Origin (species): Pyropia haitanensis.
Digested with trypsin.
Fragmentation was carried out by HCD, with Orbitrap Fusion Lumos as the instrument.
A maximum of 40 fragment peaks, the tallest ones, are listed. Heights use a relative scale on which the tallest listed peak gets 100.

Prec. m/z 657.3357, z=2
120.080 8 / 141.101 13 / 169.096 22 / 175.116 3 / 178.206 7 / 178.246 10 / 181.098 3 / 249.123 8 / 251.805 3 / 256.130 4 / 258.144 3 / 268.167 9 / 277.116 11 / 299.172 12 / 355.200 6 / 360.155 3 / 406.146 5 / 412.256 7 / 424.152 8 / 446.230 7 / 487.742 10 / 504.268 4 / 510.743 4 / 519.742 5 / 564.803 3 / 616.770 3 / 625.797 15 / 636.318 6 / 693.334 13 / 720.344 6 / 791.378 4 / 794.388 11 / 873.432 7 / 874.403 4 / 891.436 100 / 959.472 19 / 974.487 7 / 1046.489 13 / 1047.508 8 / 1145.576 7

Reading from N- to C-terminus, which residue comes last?
Lysine, K.

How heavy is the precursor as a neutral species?
1312.657 Da [(m/z − 1.00728) × 2].

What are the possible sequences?
PAVSPAASEVEEK
Assignment confidence: confident

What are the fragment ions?
141.10 [a2] | 169.10 [b2] | 256.13 [int. SPA] | 258.14 [y2-18] | 268.17 [b3] | 355.20 [b4] | 504.27 [y4] | 720.34 [y6] | 791.38 [y7] | 959.47 [y9] | 1046.49 [y10] | 1145.58 [y11]

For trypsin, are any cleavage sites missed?
No site was missed.